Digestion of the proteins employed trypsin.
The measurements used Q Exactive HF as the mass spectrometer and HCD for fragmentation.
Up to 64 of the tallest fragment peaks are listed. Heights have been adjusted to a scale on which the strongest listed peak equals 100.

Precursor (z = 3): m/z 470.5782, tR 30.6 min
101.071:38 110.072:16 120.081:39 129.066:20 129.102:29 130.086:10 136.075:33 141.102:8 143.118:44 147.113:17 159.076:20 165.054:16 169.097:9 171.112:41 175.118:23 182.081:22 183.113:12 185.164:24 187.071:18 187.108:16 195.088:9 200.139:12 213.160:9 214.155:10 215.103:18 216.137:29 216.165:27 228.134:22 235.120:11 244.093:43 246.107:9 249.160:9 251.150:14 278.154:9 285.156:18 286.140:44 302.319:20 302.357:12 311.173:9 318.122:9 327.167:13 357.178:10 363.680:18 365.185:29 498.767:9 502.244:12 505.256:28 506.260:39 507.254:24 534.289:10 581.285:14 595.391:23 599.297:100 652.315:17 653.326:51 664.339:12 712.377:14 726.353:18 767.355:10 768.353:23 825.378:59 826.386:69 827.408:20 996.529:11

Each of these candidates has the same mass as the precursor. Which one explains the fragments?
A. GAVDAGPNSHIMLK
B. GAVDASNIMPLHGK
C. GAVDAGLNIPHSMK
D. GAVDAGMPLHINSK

GAVDAGLNIPHSMK, candidate C.

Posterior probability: 99%
Annotated peaks:
mz,ion
101.071,a2
110.072,H immonium
129.066,b2
129.102,y1-H2O
130.086,y1-NH3
147.113,y1
200.139,a3
228.134,b3
244.093,internal DAG
278.154,y2
285.156,internal GLN
286.140,internal AVD
357.178,internal AVDA
365.185,y3
498.767,y9^2
502.244,y4
534.289,y10^2
581.285,y5-H2O
599.297,y5
712.377,y6
996.529,y9